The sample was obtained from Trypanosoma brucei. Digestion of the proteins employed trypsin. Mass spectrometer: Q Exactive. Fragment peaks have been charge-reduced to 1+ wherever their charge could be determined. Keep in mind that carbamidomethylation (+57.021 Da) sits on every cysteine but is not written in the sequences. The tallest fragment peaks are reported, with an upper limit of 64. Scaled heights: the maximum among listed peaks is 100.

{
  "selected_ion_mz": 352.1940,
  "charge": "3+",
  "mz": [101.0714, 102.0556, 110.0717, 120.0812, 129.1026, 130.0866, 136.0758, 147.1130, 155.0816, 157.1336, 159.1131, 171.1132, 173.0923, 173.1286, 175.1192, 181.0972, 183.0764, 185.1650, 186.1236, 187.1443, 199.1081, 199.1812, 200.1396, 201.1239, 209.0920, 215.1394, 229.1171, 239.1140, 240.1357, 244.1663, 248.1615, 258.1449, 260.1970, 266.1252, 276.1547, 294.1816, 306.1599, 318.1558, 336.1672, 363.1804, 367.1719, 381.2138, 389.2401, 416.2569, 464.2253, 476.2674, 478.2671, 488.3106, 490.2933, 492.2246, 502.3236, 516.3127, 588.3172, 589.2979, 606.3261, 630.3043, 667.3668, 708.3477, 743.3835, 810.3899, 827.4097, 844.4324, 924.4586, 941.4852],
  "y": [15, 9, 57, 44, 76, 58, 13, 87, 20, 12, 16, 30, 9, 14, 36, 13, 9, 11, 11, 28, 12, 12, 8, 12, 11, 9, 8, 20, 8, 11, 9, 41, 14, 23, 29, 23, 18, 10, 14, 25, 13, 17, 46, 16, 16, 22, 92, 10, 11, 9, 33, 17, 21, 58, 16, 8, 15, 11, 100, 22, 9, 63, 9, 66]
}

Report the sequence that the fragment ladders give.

The precursor, m/z 352.1940 with charge state 3+, has neutral mass 1053.560 Da.

y ions read from the C-terminal end; the starting point is water plus a proton (19.018):
y1 147.1130: +128.0952 = K
y2 294.1816: +147.0686 = F
y3 381.2138: +87.0322 = S
y4 478.2671: +97.0533 = P
y5 606.3261: +128.0590 = Q
y6 743.3835: +137.0574 = H
y7 844.4324: +101.0489 = T
y8 941.4852: +97.0528 = P
From the last y ion up to MH+: 113.08 = L/I

Assigned peptide LPTHQPSFK, theoretical mass 1053.561 Da. These steps cannot tell L from I.

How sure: almost certain
Marked peaks: 147.1130 y1, 294.1816 y2, 381.2138 y3, 478.2671 y4, 606.3261 y5, 743.3835 y6, 844.4324 y7, 941.4852 y8, 129.1026 y1-H2O, 130.0866 y1-NH3, 588.3172 y5-H2O, 589.2979 y5-NH3, 827.4097 y7-NH3, 924.4586 y8-NH3, 171.1132 int PT-CO, 181.0972 int PT-H2O, 199.1081 int PT, 239.1140 int TH, 266.1252 int HQ, 318.1558 int PTH-H2O, 336.1672 int PTH, 363.1804 int HQP, 367.1719 int THQ, 464.2253 int PTHQ, 101.0714 imm Q, 110.0717 imm H, 120.0812 imm F